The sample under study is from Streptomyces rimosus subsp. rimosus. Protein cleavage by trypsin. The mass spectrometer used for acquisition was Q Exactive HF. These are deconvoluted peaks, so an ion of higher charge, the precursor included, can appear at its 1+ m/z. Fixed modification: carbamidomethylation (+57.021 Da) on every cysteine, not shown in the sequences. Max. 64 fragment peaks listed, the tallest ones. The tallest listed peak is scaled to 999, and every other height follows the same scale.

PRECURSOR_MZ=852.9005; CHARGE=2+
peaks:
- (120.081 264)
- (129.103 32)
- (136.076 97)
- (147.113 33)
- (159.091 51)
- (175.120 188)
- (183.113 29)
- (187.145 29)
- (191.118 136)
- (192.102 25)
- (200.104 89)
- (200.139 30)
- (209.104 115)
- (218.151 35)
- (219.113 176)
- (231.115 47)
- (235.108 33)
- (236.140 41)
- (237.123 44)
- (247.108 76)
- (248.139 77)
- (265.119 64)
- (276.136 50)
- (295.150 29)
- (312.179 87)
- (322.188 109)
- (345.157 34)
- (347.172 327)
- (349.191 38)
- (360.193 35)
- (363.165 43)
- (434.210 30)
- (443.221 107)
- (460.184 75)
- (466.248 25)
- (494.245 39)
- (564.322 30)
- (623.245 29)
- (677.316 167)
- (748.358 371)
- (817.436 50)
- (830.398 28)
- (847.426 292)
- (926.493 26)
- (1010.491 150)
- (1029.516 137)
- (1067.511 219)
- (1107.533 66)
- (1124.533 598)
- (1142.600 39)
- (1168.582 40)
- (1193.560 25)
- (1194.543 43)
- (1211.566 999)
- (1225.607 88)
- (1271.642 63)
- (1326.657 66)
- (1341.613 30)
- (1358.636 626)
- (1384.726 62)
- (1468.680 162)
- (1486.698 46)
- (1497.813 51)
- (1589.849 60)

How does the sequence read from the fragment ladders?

For the precursor at m/z 852.9005 in charge state 2+, the neutral mass is 1703.786 Da.

y-ion ladder, read starting at the C-terminus, from H2O plus a proton (19.018):
y1 175.120: +156.102 = R
y2 312.179: +137.059 = H
y3 443.221: +131.042 = M
y5 677.316: +234.095 = possibly A + Y, or F + S, or H + P (order not shown)
y6 748.358: +71.042 = A
y7 847.426: +99.068 = V
y8 1010.491: +163.065 = Y
y9 1067.511: +57.020 = G
y10 1124.533: +57.022 = G
y11 1211.566: +87.033 = S
y12 1358.636: +147.070 = F
y13 1486.698: +128.062 = Q
From: last y ion; to: whole peptide (MH+); difference: 218.10 = possibly A + F (order not shown)

b ladder as read from the N-terminus, with a proton (1.007) as the base:
b2 219.113: +218.106 = possibly A + F (order not shown)
b3 347.172: +128.059 = Q
b4 494.245: +147.073 = F

That gives [218.106 Da]QFSGGYVA[234.095 Da]MHR; these steps do not settle the rest.

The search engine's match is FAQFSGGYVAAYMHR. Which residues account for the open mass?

218.106: FA, 218.106 by calculation
234.095: AY, 234.100 by calculation
Its calculated mass is 1703.788 Da, and the precursor gives 1703.786.

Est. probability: 99%
Fragment assignments:
* 1211.57 = y11
* 1358.64 = y12
* 1124.53 = y10
* 748.36 = y6
* 347.17 = b3
* 847.43 = y7
* 120.08 = imm(F)
* 1067.51 = y9
* 175.12 = y1
* 219.11 = b2
* 677.32 = y5
* 1468.68 = y13-18
* 1010.49 = y8
* 191.12 = a2
* 443.22 = y3
* 136.08 = imm(Y)
* 200.10 = int AQ
* 312.18 = y2
* 248.14 = int QF-28
* 276.14 = int QF
* 1486.70 = y13
* 1194.54 = y11-17
* 363.17 = int QFS
* 494.25 = b4
* 345.16 = int QFS-18
* 235.11 = int FS
* 1341.61 = y12-17
* 295.15 = y2-17
* 830.40 = y7-17
* 466.25 = a4
* 1193.56 = y11-18